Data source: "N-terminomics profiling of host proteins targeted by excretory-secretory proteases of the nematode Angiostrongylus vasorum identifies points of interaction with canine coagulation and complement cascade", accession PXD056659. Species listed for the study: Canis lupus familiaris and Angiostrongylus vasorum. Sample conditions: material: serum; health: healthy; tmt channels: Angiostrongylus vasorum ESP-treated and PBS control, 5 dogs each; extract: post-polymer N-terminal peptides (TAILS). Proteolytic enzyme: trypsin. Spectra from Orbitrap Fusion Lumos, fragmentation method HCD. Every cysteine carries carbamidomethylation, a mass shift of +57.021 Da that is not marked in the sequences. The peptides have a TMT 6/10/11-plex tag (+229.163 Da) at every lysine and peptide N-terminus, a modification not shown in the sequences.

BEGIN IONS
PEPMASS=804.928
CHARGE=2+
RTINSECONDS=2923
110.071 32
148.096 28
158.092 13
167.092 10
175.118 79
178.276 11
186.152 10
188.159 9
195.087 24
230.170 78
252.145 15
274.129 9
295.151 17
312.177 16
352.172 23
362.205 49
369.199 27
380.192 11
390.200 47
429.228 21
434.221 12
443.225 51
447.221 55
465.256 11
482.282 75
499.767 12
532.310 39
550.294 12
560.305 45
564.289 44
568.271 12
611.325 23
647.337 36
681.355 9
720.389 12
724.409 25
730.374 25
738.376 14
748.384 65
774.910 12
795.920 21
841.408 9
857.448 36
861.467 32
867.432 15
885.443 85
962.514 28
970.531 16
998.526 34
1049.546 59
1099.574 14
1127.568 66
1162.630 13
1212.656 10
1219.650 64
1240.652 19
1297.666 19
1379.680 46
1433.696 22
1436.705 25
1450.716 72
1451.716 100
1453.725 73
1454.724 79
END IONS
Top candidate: CGISTHIEIGHR 99%
Mods: only the fixed ones; Elemental formula: C65[13C]4H114N21[15N]O20S; Share of listed intensity explained: 72%; Bond coverage: 11 of 11; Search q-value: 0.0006; Neutral mass: 1607.841 Da
Fragment matches: [(175.118, "y1"), (312.177, "y2"), (369.199, "y3"), (482.282, "y4"), (611.325, "y5"), (724.409, "y6"), (861.467, "y7"), (962.514, "y8"), (1049.546, "y9"), (1162.630, "y10"), (1219.650, "y11"), (390.200, "b1"), (447.221, "b2"), (560.305, "b3"), (647.337, "b4"), (748.384, "b5"), (885.443, "b6"), (443.225, "b6²⁺"), (998.526, "b7"), (499.767, "b7²⁺"), (1127.568, "b8"), (564.289, "b8²⁺"), (1240.652, "b9"), (1297.666, "b10"), (158.092, "y1-NH3"), (295.151, "y2-NH3"), (352.172, "y3-NH3"), (465.256, "y4-NH3"), (730.374, "b5-H2O"), (867.432, "b6-H2O"), (434.221, "b6-H2O²⁺"), (362.205, "a1"), (532.310, "a3"), (720.389, "a5"), (857.448, "a6"), (970.531, "a7"), (1099.574, "a8"), (1212.656, "a9"), (795.920, "parent-H2O²⁺"), (167.092, "internal GH-CO"), (195.087, "internal GH"), (380.192, "internal HIE"), (110.071, "immonium H"), (230.170, "whole tag")]